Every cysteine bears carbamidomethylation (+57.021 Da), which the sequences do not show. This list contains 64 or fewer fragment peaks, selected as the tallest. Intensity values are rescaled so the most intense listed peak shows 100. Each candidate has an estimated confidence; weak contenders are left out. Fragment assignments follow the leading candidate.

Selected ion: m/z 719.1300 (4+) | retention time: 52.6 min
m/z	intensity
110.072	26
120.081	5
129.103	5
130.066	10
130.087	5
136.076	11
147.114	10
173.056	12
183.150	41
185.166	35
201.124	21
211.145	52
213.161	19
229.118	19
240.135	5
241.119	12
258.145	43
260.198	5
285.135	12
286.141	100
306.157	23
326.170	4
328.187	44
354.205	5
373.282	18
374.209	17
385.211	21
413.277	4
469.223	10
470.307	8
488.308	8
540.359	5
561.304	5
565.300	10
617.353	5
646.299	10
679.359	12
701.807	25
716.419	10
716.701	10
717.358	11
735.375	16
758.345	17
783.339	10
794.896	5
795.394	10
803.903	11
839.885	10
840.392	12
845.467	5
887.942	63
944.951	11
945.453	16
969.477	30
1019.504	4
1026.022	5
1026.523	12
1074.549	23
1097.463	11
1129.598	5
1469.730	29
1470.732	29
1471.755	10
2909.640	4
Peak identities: 110.072 (immonium H); 120.081 (immonium F); 129.103 (y1-H2O); 130.087 (y1-NH3); 136.076 (immonium Y); 147.114 (y1); 173.056 (b2); 183.150 (int(LP-CO)); 185.166 (int(IV-CO)); 201.124 (int(LD-CO)); 211.145 (int(LP)); 213.161 (int(IV)); 229.118 (int(LD)); 258.145 (a3); 260.198 (y2); 285.135 (int(FH)); 286.141 (b3); 306.157 (int(PAH)); 326.170 (int(DLP)); 328.187 (int(VLD)); 373.282 (y3); 374.209 (int(PLY)); 385.211 (b4); 469.223 (int(YPAH)); 488.308 (y4); 565.300 (y9++); 617.353 (y5); 646.299 (int(PAHPQD)); 679.359 (int(PLYPAH)); 716.419 (y6); 716.701 (y18+++); 735.375 (y12++); 794.896 (y13-H2O++); 795.394 (y13-NH3++); 803.903 (y13++); 845.467 (y7); 887.942 (y15++); 969.477 (y16++); 1026.022 (y17++); 1026.523 (y17++ M+1); 1074.549 (y18++); 1129.598 (y9); 1469.730 (y12); 1470.732 (y12 M+1)
Interpretation: DGIVLDLPLYPAHPQDFHEVEDLIK [90%]
Mods: none
Molecular formula: C133H201N31O40
Theoretical neutral mass: 2872.4647 Da
Precursor mass error: +9.1 ppm
Matched intensity: 82%
Source protein: Phenazine biosynthesis-like domain-containing protein (PBLD, P30039)
Residues: 117-141
Residues the ladder does not order: D1-G2, L5-L7, P11-A12, P14-D16, F17-H18

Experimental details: Organism(s): Homo sapiens. Tandem mass spectra were obtained by HCD.